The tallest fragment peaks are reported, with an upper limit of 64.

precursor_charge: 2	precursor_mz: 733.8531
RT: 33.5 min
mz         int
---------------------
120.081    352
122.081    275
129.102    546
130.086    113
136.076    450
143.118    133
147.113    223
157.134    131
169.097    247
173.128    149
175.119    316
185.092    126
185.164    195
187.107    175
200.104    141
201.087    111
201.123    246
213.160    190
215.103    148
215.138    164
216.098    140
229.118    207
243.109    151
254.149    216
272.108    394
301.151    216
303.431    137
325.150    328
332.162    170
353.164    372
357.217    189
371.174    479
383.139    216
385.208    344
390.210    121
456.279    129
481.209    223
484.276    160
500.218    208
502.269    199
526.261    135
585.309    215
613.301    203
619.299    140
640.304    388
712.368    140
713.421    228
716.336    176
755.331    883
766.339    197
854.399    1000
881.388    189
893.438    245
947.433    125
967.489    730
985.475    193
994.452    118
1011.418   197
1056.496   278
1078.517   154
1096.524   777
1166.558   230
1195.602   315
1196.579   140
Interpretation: C[Pyro-carbamidomethyl]KVELVDNSYTR (0.75)
Measured neutral mass: 1465.692 Da
Peak assignments: 175.119: y1, 526.261: y4, 640.304: y5, 755.331: y6, 854.399: y7, 967.489: y8, 1096.524: y9, 1195.602: y10, 272.108: b2, 371.174: b3, 500.218: b4, 613.301: b5, 712.368: b6, 1078.517: y9-H2O, 353.164: b3-H2O, 585.309: a5, 185.164: int LV-CO, 187.107: int VD-CO, 201.123: int VE-CO, 213.160: int LV, 215.103: int VD, 229.118: int VE, 136.076: imm Y

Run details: Digestion enzyme: trypsin. Peptides were fragmented with HCD.